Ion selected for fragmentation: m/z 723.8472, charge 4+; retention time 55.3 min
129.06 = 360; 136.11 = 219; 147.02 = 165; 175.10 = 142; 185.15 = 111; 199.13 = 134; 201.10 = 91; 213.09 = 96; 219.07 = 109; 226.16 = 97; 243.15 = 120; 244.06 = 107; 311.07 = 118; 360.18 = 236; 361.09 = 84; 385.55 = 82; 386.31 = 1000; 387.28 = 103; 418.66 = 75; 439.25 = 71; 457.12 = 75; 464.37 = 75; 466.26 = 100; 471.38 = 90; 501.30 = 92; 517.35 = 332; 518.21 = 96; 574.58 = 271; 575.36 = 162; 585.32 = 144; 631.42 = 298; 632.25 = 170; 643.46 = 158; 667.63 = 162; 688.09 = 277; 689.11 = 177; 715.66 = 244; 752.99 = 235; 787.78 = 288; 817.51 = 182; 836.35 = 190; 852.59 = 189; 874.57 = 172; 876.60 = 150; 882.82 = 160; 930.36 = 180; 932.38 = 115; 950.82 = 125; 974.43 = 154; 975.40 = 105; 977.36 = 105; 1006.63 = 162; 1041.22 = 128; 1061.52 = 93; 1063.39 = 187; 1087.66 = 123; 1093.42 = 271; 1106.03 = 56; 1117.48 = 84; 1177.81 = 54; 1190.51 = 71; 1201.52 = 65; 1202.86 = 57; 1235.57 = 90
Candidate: KVVEETEDMEQAELIDFDPSQQRR (90%)
Mods: none
Elemental formula: C121H194N34O46S
Theoretical neutral mass: 2891.3607 Da
Intensity explained: 28%
Cleavages seen: 8 of 23
Source protein: DnaJ homolog subfamily A member 1 (dnaja1.L, Q8AVG6)
Protein positions: 352-375
Protein's organism: Xenopus laevis
Observed mass: 2891.360 Da
Fragment annotation:
175.10	y1+
386.31	y6++
517.35	y8++
631.42	y10++
688.09	y11++
787.78	y13++
585.32	b5+
1190.51	b10+
439.25	b4-NH3+
930.36	b8+ or b16++
1061.52	b9+ or b18++

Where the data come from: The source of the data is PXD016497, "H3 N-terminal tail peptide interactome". Origin (species): Xenopus laevis. Experimental condition: material: egg extract; extract: biotinylated H3.3 N-terminal tail peptide pull-down, streptavidin beads. Digestion enzyme: trypsin. MS2 spectra: HCD, acquired on Orbitrap Fusion. Fragment masses are of low resolution, good to about 0.5 m/z.